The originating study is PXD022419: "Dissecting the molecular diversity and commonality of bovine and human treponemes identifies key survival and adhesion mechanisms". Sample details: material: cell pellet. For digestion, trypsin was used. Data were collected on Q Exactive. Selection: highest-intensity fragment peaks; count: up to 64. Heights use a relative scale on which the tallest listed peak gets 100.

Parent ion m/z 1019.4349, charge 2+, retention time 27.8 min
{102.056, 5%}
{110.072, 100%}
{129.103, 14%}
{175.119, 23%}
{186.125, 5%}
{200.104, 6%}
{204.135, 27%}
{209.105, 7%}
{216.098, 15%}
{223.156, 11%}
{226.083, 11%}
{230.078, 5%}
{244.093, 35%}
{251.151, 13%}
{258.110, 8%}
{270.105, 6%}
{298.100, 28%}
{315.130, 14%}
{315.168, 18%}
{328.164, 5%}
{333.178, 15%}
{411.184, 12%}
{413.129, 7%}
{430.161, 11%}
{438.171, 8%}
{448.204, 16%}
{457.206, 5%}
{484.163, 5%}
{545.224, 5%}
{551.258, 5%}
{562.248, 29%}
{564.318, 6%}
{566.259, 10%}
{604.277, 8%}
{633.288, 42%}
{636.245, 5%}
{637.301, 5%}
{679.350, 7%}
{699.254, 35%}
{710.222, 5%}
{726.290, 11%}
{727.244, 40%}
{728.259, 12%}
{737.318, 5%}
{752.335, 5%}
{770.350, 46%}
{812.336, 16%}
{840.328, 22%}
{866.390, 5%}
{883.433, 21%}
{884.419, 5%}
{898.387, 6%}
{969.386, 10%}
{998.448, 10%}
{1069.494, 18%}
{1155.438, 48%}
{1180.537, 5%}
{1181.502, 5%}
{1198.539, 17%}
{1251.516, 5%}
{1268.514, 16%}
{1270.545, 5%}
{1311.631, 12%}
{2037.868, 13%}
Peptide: NEADC(cam)HIEADIHANDEGK (99%)
Modifications: carbamidomethylation on C5 | Formula: C81H124N26O34S | Calculated monoisotopic mass: 2036.8494 Da | Mass error: +2.9 ppm | Explained intensity: 85% | Backbone bonds with an ion: 14 of 17 | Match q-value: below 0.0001 | Observed mass: 2036.855 Da
Marked peaks: {"immonium H": 110.07, "b10": 1155.44, "y7": 770.35, "y6": 633.29, "b6": 727.24, "b2": 244.09, "a6": 699.25, "y5": 562.25, "b3-17": 298.10, "y2": 204.14, "b7": 840.33, "y8": 883.43, "y10": 1069.49, "y3-18": 315.17, "y11": 1198.54, "y4": 448.20, "a7": 812.34, "b11": 1268.51, "y3": 333.18, "a2": 216.10, "y1-18": 129.10, "b3": 315.13, "precursor": 2037.87, "int HI": 251.15, "y12": 1311.63, "int C(cam)HI": 411.18, "int HI-28": 223.16, "b4": 430.16, "b2-18": 226.08, "y9": 998.45, "b8": 969.39, "int HAND": 438.17, "int HA": 209.11, "b4-17": 413.13, "b6-17": 710.22, "y2-18": 186.13, "y5-17": 545.22, "y11-18": 1180.54, "immonium E": 102.06, "y7-18": 752.34, "y8-17": 866.39, "int ND": 230.08, "int ADC(cam)H": 484.16, "y11-17": 1181.50, "b11-17": 1251.52}